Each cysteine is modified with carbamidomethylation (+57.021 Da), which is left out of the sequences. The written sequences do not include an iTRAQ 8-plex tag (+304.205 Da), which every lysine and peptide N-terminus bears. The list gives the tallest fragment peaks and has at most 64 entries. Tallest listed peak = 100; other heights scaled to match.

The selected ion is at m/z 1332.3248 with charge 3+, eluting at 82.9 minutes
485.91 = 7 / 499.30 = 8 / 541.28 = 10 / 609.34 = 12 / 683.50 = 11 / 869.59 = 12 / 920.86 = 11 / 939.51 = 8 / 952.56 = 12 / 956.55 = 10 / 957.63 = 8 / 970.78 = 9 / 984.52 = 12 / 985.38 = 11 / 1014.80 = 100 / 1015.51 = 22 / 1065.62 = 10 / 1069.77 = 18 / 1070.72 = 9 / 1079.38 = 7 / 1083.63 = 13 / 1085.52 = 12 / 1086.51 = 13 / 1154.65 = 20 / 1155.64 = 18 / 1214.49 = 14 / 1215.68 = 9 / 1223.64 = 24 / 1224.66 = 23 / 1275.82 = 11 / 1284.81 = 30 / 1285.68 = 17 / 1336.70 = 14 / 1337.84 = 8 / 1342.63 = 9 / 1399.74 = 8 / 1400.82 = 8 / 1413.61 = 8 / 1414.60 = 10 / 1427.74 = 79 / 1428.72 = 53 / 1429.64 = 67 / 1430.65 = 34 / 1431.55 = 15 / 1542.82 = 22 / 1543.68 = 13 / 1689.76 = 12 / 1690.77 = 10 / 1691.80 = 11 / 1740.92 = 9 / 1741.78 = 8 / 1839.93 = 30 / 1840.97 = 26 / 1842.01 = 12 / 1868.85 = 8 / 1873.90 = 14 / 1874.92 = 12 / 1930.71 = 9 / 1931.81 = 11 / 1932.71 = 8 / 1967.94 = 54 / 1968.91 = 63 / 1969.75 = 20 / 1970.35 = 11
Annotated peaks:
609.34	y5
956.55	y7 +W(diox)E
1085.52	y8 +E
1214.49	y9 +E
1342.63	y10 +Q
1429.64	y11 +S
1542.82	y12 +L
1689.76	y13 +F
1873.90	y15 +PS
1014.80	y17++ +PG
1284.81	y22++
499.30	b2 +GH
683.50	b4 +AL
869.59	b6 +GE
485.91	b7++ +T
1083.63	b8 +L
1154.65	b9 +A
1427.74	b11 +CL
1740.92	b14 +PSE
1839.93	b15 +V
1967.94	b16 +Q
984.52	b16++
939.51	y7-NH3
952.56	b7-H2O
1065.62	b8-H2O
1399.74	a11
1155.64	b9 iso1
1215.68	y9 iso1
1428.72	b11 iso1
1430.65	y11 iso1
1543.68	y12 iso1
1690.77	y13 iso1
1741.78	b14 iso1
1840.97	b15 iso1
1874.92	y15 iso1
1968.91	b16 iso1
Possible identities: {"GHALGETLACLPSEVQPGPSFLSQEEW(diox)ESLFSR": "highly likely"}
PTMs: dioxidation on W27
Molecular formula: C169[13C]7H268N45[15N]O58S
Backbone bonds with an ion: 19 of 32
Measured neutral mass: 3993.953 Da
Residues whose order the peaks leave open: G1-H2, A3-L4, G5-E6, C10-L11, P12-E14, P17-G18, P19-S20, W27-E28, S29-R33

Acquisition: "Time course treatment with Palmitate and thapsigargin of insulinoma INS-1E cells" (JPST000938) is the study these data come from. The origin of the sample is Rattus rattus. Conditions of this sample: material: INS-1E insulinoma cells; strain: INS-1E. The digesting enzyme was trypsin. MS instrument: LTQ Orbitrap Velos | fragmentation: CID. Low-resolution MS/MS; allow 0.5 m/z on fragment masses.